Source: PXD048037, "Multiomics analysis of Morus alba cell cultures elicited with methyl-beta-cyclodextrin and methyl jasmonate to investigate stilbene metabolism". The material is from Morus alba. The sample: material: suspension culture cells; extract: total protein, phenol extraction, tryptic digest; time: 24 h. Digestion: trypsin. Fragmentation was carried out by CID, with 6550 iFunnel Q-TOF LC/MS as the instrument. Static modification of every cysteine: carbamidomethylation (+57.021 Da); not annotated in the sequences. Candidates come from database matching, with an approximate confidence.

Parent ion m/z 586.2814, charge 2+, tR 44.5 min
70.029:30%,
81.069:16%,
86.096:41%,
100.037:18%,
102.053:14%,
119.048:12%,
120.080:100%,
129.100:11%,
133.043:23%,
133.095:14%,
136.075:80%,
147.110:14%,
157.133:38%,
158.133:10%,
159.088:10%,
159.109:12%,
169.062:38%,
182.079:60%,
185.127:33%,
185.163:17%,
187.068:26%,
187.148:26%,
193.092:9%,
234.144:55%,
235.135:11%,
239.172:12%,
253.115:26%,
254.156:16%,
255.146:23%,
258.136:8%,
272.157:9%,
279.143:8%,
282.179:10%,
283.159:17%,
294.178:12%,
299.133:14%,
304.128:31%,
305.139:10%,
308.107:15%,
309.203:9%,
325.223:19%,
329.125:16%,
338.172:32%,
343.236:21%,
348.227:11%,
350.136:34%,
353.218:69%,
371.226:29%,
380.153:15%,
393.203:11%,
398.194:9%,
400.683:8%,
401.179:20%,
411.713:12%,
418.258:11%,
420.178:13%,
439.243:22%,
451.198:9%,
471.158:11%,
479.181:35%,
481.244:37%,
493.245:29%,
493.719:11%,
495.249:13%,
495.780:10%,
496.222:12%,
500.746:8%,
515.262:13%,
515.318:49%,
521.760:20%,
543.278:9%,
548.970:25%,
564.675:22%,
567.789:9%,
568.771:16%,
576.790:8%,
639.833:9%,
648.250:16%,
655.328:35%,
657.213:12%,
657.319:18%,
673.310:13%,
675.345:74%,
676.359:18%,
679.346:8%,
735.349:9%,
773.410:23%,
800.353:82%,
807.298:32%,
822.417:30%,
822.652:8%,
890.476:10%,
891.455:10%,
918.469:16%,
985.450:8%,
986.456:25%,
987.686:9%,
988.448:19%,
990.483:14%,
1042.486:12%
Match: EGYFCPALSK - 0.99
Mods: only the fixed ones
Formula: C53H78N12O16S
Precursor error: +8.8 ppm
Explained intensity: 35%
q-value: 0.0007
Neutral mass: 1170.548 Da
Annotation: 147.110: y1, 234.144: y2, 515.318: y5, 675.345: y6, 338.172: y6^2, 822.417: y7, 411.713: y7^2, 493.245: y8^2, 1042.486: y9, 521.760: y9^2, 187.068: b2, 350.136: b3, 169.062: b2-H2O, 807.298: b7-H2O, 102.053: a1, 282.179: int. PAL, 329.125: int. CPA, 86.096: imm(L/I), 120.080: imm(F), 133.043: imm(C(cam)), 136.075: imm(Y)